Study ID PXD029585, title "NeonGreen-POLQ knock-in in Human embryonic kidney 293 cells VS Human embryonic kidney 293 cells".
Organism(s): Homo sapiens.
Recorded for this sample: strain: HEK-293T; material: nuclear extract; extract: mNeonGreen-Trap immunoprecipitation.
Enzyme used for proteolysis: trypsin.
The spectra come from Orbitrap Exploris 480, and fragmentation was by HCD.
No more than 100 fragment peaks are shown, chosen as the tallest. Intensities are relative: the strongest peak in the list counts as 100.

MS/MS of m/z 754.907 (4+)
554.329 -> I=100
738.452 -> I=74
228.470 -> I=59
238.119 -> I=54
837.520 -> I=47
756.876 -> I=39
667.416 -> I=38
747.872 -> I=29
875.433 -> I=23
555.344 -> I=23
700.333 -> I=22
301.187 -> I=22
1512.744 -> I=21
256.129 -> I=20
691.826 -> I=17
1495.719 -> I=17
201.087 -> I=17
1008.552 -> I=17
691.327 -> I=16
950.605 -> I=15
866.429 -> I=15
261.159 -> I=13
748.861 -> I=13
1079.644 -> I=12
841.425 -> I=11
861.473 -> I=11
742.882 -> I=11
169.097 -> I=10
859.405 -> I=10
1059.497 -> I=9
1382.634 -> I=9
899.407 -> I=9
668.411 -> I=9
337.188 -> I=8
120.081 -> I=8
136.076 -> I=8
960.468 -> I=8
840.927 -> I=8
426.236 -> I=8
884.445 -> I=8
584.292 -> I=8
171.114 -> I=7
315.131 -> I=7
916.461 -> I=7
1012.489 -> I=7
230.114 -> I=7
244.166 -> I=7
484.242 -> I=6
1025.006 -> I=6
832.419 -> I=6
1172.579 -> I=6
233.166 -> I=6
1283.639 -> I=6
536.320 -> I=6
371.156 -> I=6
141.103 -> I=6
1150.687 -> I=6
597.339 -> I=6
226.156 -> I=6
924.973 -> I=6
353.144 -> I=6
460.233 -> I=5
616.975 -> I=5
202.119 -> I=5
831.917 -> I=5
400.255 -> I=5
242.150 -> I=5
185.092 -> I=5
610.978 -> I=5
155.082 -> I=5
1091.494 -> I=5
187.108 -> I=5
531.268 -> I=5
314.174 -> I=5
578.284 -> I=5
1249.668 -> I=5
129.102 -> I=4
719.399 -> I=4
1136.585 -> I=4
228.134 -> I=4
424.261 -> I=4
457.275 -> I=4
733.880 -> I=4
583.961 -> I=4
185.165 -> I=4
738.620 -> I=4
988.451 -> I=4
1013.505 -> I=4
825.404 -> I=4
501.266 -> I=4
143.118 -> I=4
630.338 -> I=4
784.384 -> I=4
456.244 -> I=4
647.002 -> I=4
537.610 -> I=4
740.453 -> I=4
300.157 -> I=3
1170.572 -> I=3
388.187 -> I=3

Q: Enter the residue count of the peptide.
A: Peptide length = 30 residues.

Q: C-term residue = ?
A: K = lysine.

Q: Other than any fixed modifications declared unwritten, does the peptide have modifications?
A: The answer is no.

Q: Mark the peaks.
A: 129.102: y1-H2O, 136.076: imm(Y), 141.103: PA-CO internal, 143.118: VA-CO internal, 155.082: PG internal, 169.097: PA internal, 171.114: VA internal, 187.108: SV internal, 201.087: AE internal, 202.119: a2, 226.156: y2-H2O, 230.114: b2, 238.119: PAS-H2O internal, 242.150: LQ internal, 244.166: y2, 256.129: PAS internal, 300.157: VAE internal, 301.187: y3, 314.174: AEL internal, 371.156: b4-NH3, 388.187: b4, 400.255: y4, 426.236: PASVA internal, 457.275: y5, 484.242: b5-NH3, 501.266: b5, 554.329: y6, 667.416: y7, 691.327: b13-H2O²⁺, 691.826: b13-NH3²⁺, 700.333: b13²⁺, 738.452: y8, 747.872: b14-H2O²⁺, 756.876: b14²⁺, 831.917: b16-H2O²⁺, 832.419: b16-NH3²⁺, 837.520: y9, 840.927: b16²⁺, 841.425: b16²⁺ 13C, 875.433: b17-H2O²⁺, 884.445: b17²⁺, 924.973: b18-H2O²⁺, 950.605: y10, 1025.006: b20-H2O²⁺, 1079.644: y11, 1150.687: y12, 1249.668: y25-H2O²⁺, 1382.634: b13-NH3, 1495.719: b14-NH3, 1512.744: b14

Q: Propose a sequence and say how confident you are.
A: QTSAILQQHYGGDIPASVAELVALPGVGPK
Certainty: 99%

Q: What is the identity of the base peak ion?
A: m/z 554.329 is assigned as y6, that is, the last 6 residues (PGVGPK), charge 1+.

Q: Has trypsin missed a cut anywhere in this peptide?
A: Zero missed sites.